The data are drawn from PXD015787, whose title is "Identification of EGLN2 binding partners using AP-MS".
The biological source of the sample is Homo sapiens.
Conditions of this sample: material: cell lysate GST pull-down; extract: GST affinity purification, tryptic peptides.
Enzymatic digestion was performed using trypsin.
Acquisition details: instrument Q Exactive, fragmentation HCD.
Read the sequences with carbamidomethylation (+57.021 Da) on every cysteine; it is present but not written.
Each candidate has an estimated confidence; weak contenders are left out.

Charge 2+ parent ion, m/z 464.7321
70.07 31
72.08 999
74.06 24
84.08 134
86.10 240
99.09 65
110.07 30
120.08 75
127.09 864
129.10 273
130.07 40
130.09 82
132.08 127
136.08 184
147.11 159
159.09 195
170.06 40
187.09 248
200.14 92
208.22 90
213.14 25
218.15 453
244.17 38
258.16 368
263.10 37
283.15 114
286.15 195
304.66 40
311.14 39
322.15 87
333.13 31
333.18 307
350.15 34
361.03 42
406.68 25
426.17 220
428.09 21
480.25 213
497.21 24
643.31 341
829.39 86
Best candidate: VWYFDAK (very strong)
Chemical formula: C47H61N9O11 | Theoretical neutral mass: 927.4491 Da | Error: +0.6 ppm | Bonds covered: 6 of 6 | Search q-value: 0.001 | From protein: Prolyl hydroxylase EGLN2 (EGLN2, Q96KS0) | Protein positions: 372-378 | Organism: Homo sapiens | Observed mass: 927.450 Da | Residues whose order the peaks leave open: none
What each peak is: y1+ 147.11, y2+ 218.15, y3+ 333.18, y4+ 480.25, y5+ 643.31, y5++ 322.15, y6+ 829.39, b2+ 286.15, y1-H2O+ 129.10, y1-NH3+ 130.09, y2-H2O+ 200.14, y6-NH3++ 406.68, a2+ 258.16, internal FD 263.10, internal YF-CO 283.15, internal YF 311.14, internal WY 350.15, internal YFD 426.17, internal YFDA 497.21, Imm-V 72.08, Imm-K-NH3 84.08, Imm-F 120.08, Imm-Y 136.08, Imm-W 159.09